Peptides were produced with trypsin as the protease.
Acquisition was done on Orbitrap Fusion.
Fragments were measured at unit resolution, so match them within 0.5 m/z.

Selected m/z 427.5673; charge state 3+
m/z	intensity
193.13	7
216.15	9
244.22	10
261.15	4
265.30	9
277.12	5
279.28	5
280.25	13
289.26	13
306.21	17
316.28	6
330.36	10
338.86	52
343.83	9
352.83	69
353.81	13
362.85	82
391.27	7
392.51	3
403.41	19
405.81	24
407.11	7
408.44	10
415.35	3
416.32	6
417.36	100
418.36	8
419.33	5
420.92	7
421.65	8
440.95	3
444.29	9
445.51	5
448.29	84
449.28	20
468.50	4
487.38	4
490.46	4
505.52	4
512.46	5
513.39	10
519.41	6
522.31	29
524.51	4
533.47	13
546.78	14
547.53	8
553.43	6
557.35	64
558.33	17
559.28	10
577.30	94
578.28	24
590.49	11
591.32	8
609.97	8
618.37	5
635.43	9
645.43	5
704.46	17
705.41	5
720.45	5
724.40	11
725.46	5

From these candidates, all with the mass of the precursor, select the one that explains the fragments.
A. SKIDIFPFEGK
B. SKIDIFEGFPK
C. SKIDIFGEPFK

Option B, SKIDIFEGFPK. Matched b and y ions: 12 for A, 18 for B and 14 for C.

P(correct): 0.99
Assigned peaks: b2 (216.15), y2 (244.22), b5^2+ (279.28), y5^2+ (289.26), b6-H2O^2+ (343.83), b6^2+ (352.83), y6^2+ (362.85), y3 (391.27), b7-H2O^2+ (408.44), b7^2+ (417.36), b4 (444.29), y4 (448.29), y4 isotope (449.28), b9^2+ (519.41), y9^2+ (533.47), b5 (557.35), b5 isotope (558.33), y5 (577.30), y5 isotope (578.28), b6 (704.46), b6 isotope (705.41), y6 (724.40), y6 isotope (725.46)